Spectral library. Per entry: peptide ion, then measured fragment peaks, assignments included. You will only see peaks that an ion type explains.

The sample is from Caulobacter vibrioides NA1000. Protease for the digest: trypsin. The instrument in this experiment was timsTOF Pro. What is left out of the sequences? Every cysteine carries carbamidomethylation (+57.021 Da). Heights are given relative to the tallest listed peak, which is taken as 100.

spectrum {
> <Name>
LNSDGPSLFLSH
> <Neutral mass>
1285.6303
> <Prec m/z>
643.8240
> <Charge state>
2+
228.135	5 [b2],
243.107	9 [y2],
297.155	9 [b3-H2O],
298.139	10 [b3-NH3],
315.166	12 [b3],
356.190	23 [y3],
374.132	10 [int(NSDG)],
412.179	5 [b4-H2O],
430.193	7 [b4],
469.206	7 [b5-H2O],
470.186	4 [b5-NH3],
503.260	71 [y4],
685.362	4 [y6-H2O],
703.379	16 [y6],
767.358	4 [b8-NH3],
782.425	4 [y7-H2O],
800.435	73 [y7],
839.443	6 [y8-H2O],
857.449	84 [y8],
972.477	48 [y9],
1041.500	13 [y10-H2O],
1059.510	100 [y10],
1155.547	16 [y11-H2O],
1156.518	10 [y11-NH3],
1173.563	20 [y11],
1286.642	26 [parent]
}
Reliability: confident, 99%

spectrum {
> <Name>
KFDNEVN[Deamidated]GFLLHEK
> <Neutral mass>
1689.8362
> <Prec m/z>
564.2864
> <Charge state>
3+
258.149	10 [y2-H2O],
267.111	7 [int(HE)],
317.643	5 [b5 2+],
320.126	8 [int(N[Deamidated]GF)],
359.117	19 [int(DNE)],
364.236	7 [int(LLH)],
393.725	6 [y6 2+],
413.214	98 [y3],
422.240	5 [y7 2+],
433.208	5 [int(N[Deamidated]GFL)],
458.189	6 [int(DNEV)],
488.223	6 [b4-NH3],
505.238	26 [b4],
506.184	9 [int(FDNE)],
526.298	66 [y4],
529.289	14 [y9 2+],
616.275	14 [b5-H2O],
617.258	58 [b5-NH3],
634.284	100 [b5],
639.381	64 [y5],
716.326	11 [b6-NH3],
733.344	19 [b6],
786.455	31 [y6],
843.481	18 [y7],
848.376	9 [b7],
941.484	11 [y8-NH3],
958.497	82 [y8],
1052.465	9 [b9],
1165.562	6 [b10]
}
Reliability: confident, 99%

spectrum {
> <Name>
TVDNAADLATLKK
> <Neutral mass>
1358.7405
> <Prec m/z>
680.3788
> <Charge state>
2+
230.078	3 [int(DN)],
257.196	2 [y2-H2O],
275.207	11 [y2],
298.137	2 [b3-H2O],
301.113	10 [int(DNA)],
316.150	10 [b3],
329.144	3 [int(VDN)],
343.233	3 [int(TLK)],
371.194	2 [int(AADL)],
388.287	2 [y3],
401.207	2 [int(DLAT)],
412.181	6 [b4-H2O],
413.163	5 [b4-NH3],
430.192	7 [b4],
473.238	6 [a5],
483.220	5 [b5-H2O],
484.202	13 [b5-NH3],
489.340	20 [y4],
501.230	23 [b5],
522.808	4 [y10 2+],
542.368	4 [y5-H2O],
554.251	2 [b6-H2O],
555.235	5 [b6-NH3],
560.377	20 [y5],
671.376	3 [parent-H2O 2+],
671.867	10 [parent-NH3 2+],
673.460	20 [y6],
687.293	4 [b7],
788.488	24 [y7],
800.387	3 [b8],
859.525	43 [y8],
930.564	23 [y9],
1044.604	16 [y10],
1141.612	11 [y11-H2O],
1142.609	19 [y11-NH3],
1159.634	80 [y11],
1258.702	11 [y12],
1359.752	100 [parent]
}
Reliability: confident, 99%

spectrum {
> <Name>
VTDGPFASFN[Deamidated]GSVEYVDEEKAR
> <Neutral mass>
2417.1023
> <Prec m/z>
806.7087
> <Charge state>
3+
252.148	7 [y4 2+],
316.156	8 [b3],
365.184	9 [y6-H2O 2+],
373.164	5 [b4],
415.211	8 [y7-NH3 2+],
417.177	5 [int(DGPF)],
503.294	7 [y4],
505.248	8 [y8 2+],
589.296	6 [a6],
599.277	10 [b6-H2O],
617.291	20 [b6],
632.341	5 [y5],
670.326	5 [b7-H2O],
688.334	14 [b7],
747.355	12 [y6],
846.421	16 [y7],
856.890	9 [y15-H2O 2+],
901.411	37 [y16 2+],
974.951	8 [y17 2+],
1009.502	12 [y8],
1120.537	6 [y9-H2O],
1138.548	22 [y9],
1181.510	5 [b12],
1324.645	11 [y11],
1496.687	37 [y13],
1643.754	39 [y14],
1730.784	71 [y15],
2045.948	94 [y18],
2102.961	51 [y19],
2218.000	78 [y20],
2319.035	40 [y21],
2418.111	100 [parent]
}
Reliability: probable, 95%

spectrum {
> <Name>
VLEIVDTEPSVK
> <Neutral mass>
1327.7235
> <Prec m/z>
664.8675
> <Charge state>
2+
213.159	14 [b2],
215.140	12 [int(LE-CO)],
243.134	19 [int(LE)],
314.207	4 [a3],
315.205	6 [y3-H2O],
324.188	3 [b3-H2O],
333.214	18 [y3],
342.202	70 [b3],
356.219	12 [int(LEI)],
427.295	13 [a4],
430.266	74 [y4],
437.733	5 [y8 2+],
445.195	3 [int(VDTE)],
455.286	14 [b4],
541.304	7 [y5-H2O],
549.788	3 [y10-H2O 2+],
554.352	24 [b5],
615.333	6 [y11 2+],
660.358	49 [y6],
775.385	96 [y7],
856.453	6 [y8-H2O],
874.454	100 [y8],
881.466	9 [b8-H2O],
899.471	4 [b8],
987.535	49 [y9],
1116.579	63 [y10]
}
Reliability: confident, 99%